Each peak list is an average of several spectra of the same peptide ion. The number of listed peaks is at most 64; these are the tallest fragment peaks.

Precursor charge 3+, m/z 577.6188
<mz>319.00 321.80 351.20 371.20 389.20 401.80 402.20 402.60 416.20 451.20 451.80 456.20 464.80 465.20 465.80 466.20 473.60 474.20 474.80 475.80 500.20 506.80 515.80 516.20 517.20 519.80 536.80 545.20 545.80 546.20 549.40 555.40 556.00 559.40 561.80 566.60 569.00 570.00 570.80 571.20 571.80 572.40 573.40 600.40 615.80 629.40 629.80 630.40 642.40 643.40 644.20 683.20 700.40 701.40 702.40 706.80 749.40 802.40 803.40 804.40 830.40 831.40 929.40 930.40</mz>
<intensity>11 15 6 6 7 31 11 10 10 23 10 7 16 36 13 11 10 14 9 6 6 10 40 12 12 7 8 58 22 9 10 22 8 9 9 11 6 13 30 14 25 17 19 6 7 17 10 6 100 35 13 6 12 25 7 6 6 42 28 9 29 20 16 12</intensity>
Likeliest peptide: ASEWVQEVC[Carbamidomethyl]PLLDGK
Estimated probability: 99%
Mods: carbamidomethylation on C9
Calculated monoisotopic mass: 1729.8345 Da
Explained intensity: 52%
Order not shown by the fragments: A1-W4, P10-L12, D13-K15
Peak assignments:
319.00	y(3)
401.80	y(7)++
451.20	y(8)++
465.20	b(8)++
474.20	b(4)
515.80	y(9)++
545.20	y(5) or b(9)++
573.40	b(5)
629.40	y(11)++
642.40	y(6)
643.40	y(6) iso1
701.40	b(6)
702.40	b(6) iso1
706.80	b(12)++
802.40	y(7)
803.40	y(7) iso1
830.40	b(7) or y(14)++
929.40	b(8)
930.40	b(8) iso1

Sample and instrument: Organism of origin: Danio rerio. The peptide ions were fragmented by CID. Fragment m/z values are accurate only to about 0.5.